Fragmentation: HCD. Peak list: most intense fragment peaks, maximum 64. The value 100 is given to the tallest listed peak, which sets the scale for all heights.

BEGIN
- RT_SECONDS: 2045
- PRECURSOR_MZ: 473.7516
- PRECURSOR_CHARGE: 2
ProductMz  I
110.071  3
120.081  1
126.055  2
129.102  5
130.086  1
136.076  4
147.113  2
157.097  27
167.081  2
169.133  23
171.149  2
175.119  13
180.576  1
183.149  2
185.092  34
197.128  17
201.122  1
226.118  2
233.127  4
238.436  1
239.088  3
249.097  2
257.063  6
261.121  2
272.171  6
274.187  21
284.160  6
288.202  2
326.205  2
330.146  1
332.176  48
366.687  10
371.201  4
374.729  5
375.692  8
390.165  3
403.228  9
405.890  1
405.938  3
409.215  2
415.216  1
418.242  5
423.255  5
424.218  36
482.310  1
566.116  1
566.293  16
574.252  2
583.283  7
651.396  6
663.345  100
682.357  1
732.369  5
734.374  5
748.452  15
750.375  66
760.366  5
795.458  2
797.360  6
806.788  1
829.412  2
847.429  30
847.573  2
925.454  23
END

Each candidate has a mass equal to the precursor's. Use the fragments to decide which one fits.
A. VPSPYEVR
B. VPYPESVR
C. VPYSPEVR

Option A: VPSPYEVR. Per candidate, the matched b and y ions number 12 for A, 7 for B and 8 for C.

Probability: 0.99
Fragment assignments:
  136.076 immonium Y
  157.097 int PS-CO
  167.081 int PS-H2O
  169.133 a(2)
  175.119 y(1)
  185.092 int PS
  197.128 b(2)
  233.127 int PY-CO
  261.121 int PY
  274.187 y(2)
  284.160 b(3)
  332.176 y(5)++
  366.687 y(6)-H2O++
  375.692 y(6)++
  390.165 int PYE
  403.228 y(3)
  415.216 y(7)-H2O++
  424.218 y(7)++
  566.293 y(4)
  574.252 int PSPYE
  663.345 y(5)
  732.369 y(6)-H2O
  750.375 y(6)
  829.412 y(7)-H2O
  847.429 y(7)